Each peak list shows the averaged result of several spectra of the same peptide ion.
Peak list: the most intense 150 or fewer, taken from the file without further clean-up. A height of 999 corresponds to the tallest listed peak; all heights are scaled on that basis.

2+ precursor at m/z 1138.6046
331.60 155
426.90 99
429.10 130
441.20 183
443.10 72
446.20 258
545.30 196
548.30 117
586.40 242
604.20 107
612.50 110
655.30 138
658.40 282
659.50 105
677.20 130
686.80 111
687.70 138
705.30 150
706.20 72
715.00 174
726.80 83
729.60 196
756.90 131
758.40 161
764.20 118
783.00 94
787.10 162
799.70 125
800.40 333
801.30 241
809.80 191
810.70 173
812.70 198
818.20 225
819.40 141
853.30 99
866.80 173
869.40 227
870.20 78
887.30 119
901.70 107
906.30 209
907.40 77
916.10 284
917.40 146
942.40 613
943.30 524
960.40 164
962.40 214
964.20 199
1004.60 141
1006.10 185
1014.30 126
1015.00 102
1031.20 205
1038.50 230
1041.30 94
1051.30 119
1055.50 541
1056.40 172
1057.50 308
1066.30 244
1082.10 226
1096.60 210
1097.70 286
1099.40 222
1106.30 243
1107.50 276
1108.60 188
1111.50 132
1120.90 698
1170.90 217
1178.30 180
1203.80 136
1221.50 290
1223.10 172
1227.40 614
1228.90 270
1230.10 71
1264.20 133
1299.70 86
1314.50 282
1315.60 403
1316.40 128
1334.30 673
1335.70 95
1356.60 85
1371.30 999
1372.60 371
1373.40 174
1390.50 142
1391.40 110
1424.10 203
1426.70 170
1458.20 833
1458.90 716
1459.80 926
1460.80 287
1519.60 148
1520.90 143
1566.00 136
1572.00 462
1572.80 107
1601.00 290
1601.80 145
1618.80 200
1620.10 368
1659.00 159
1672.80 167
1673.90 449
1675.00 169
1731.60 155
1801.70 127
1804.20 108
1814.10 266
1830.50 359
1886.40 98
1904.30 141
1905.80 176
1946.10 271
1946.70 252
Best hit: YPITETLSGSGDLGQVLVDAIK
Confidence in the match: 99%
Matched intensity: 34% | Backbone bonds with an ion: 15 of 21 | Organism: Escherichia coli | Order not fixed by the main ion series: P2-T4, G14-Q15, D19-K22
Peak assignments: 429.10 y4-NH3; 446.20 y4; 545.30 y5; 604.20 b5; 658.40 y6; 659.50 y6 isotope; 705.30 b6; 706.20 b6 isotope; 800.40 b7-H2O; 818.20 b7; 887.30 b8-H2O; 942.40 y9; 962.40 b9; 1038.50 y10-NH3; 1055.50 y10; 1056.40 y10 isotope; 1057.50 y21^2; 1106.30 b11; 1221.50 b12; 1227.40 y12; 1314.50 y13; 1334.30 b13; 1371.30 y14; 1458.90 y15; 1519.60 b15; 1572.00 y16; 1572.80 y16 isotope; 1618.80 b16; 1672.80 y17; 1731.60 b17; 1801.70 y18

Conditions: This sample is of Escherichia coli origin. Precursors were fragmented using CID. MS2 resolution: low (0.5 m/z tolerance).